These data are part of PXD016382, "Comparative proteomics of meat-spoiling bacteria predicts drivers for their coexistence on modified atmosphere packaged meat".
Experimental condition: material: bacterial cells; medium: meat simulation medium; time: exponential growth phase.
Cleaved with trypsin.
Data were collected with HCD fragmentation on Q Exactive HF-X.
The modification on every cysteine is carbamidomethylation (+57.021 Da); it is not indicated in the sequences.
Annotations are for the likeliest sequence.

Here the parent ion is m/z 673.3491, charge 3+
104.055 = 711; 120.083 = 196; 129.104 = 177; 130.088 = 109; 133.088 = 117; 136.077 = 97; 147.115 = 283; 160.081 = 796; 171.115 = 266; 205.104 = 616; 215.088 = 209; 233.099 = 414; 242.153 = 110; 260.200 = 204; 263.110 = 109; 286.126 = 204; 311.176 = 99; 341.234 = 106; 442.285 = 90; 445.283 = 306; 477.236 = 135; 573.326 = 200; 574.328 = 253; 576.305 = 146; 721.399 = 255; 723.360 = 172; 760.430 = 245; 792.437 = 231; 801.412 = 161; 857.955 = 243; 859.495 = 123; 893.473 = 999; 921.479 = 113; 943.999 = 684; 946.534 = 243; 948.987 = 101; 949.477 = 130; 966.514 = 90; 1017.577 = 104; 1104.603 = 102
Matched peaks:
147.115 y1 +K
260.200 y2 +I
445.283 y4 +GQ
574.328 y5 +E
721.399 y6 +F
792.437 y7 +A
921.479 y8 +E
723.360 y13²⁺
801.412 y14²⁺ +R
857.955 y15²⁺ +L
893.473 y16²⁺ +A
943.999 y17²⁺ +T
233.099 b2 +MT
573.326 b5 +ALR
129.104 y1-H2O
130.088 y1-NH3
215.088 b2-H2O
286.126 b3-H2O
205.104 a2
242.153 internal QI
341.234 internal ALR
442.285 internal TALR
104.055 Imm-M
120.083 Imm-F
What it could be:
1) MTALRPPTNDEAFEGQIK	secure
Modified residues: none
Theoretical neutral mass: 2016.9939 Da
Mass error: +15.6 ppm
Intensity explained: 71%
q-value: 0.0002
Neutral mass: 2017.025 Da
Stretches of unproven order: P6-D10, G15-Q16